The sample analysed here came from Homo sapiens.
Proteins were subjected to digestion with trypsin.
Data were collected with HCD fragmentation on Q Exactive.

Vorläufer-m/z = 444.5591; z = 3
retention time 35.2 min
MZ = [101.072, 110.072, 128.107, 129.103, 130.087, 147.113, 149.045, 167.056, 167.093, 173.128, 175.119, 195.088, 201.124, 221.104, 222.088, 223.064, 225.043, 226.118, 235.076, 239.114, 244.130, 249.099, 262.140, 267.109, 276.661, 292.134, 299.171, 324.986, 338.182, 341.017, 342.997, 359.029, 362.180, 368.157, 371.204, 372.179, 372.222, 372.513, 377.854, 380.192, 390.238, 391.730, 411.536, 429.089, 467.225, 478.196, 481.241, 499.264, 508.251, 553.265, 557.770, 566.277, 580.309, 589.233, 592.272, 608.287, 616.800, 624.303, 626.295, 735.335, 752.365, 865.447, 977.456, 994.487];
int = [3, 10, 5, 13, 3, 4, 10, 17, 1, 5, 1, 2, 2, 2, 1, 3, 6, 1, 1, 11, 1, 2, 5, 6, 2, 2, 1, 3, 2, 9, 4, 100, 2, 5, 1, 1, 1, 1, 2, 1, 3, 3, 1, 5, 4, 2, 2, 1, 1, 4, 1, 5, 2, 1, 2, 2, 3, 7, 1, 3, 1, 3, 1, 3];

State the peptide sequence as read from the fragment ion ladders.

A precursor at m/z 444.5591 with charge 3+ means a neutral mass of 1330.655 Da.

Take water plus a proton (19.018) as the start and read the y series from the C-terminus:
y1 147.113: +128.095 = K
y2 262.140: +115.027 = D
y3 390.238: +128.098 = K
y4 553.265: +163.027 = M(+31.99)
y5 624.303: +71.038 = A
y6 752.365: +128.062 = Q
y7 865.447: +113.082 = L/I
y8 994.487: +129.040 = E
Whole peptide (MH+) minus the last y ion: 337.18 = a gap (residues unknown)

From a start of one proton (1.007), the b ions read from the N-terminal end:
b2 201.124: +200.117 = possibly L/I + S, or T + V (order not shown)
b3 338.182: +137.058 = H
b4 467.225: +129.043 = E
b5 580.309: +113.084 = L/I

Together the steps give (200.117 Da)HELQAM(+31.99)KDK, with each open stretch written as its mass. L stands for leucine or isoleucine, which have the same mass.

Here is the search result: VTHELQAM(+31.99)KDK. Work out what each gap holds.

VT accounts for the 200.117 gap (calc. 200.116).
Whole peptide: calculated 1330.655 Da, measured 1330.655.

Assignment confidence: 90%
Explained peaks:
101.07  immonium Q
110.07  immonium H
129.10  y1-H2O
130.09  y1-NH3
147.11  y1
173.13  a2
201.12  b2
244.13  y2-H2O
262.14  y2
338.18  b3
362.18  HEL-H2O internal
368.16  THE internal
372.22  y3-H2O
377.85  y9+++
380.19  HEL internal
390.24  y3
411.54  y10+++
467.23  b4
478.20  AM(+31.99)KD internal
481.24  THEL internal
508.25  HELQ internal
553.27  y4
566.28  y9++
580.31  b5
608.29  y10-NH3++
616.80  y10++
624.30  y5
735.34  y6-NH3
752.37  y6
865.45  y7
977.46  y8-NH3
994.49  y8